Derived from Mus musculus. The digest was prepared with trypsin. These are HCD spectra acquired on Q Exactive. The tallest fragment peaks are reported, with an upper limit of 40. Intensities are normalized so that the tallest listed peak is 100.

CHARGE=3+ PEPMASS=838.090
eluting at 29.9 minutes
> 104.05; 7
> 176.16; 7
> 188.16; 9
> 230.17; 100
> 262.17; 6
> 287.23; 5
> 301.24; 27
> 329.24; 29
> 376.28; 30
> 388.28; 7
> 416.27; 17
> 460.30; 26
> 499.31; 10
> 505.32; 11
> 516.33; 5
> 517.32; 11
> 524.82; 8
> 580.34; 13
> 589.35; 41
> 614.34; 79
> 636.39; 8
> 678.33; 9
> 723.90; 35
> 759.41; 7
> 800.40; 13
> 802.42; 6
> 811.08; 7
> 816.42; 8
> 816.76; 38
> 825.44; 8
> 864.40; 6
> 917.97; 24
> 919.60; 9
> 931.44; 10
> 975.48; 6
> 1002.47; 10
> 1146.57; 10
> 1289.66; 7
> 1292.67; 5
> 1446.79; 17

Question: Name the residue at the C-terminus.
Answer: Lysine [K].

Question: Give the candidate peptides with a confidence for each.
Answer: [TMT6plex]-VSM[Oxidation]N[Deamidated]GEMAPGDEEGK[TMT6plex]EK[TMT6plex] [0.99]

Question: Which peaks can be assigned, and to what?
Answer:
ion	m/z
imm(M)	104.05
tag ion	230.17
a_1	301.24
b_1	329.24
y_1	376.28
a_2	388.28
b_2	416.27
y_4(2+)	460.30
b_3-CH4SO	499.31
y_2	505.32
y_5(2+)	524.82
y_6-H2O(2+)	580.34
y_6(2+)	589.35
b_4-CH4SO	614.34
b_4	678.33
y_9(2+)	723.90
y_10(2+)	759.41
b_6-CH4SO	800.40
y_11-NH3(2+)	816.42
prec-CH4SO(3+)	816.76
b_6	864.40
y_13(2+)	917.97
y_4	919.60
b_7-CH4SO	931.44
y_14(2+)	975.48
y_9	1446.79

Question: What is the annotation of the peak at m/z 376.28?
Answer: m/z 376.28 corresponds to y_1, i.e. the last residue (K), charge 1+.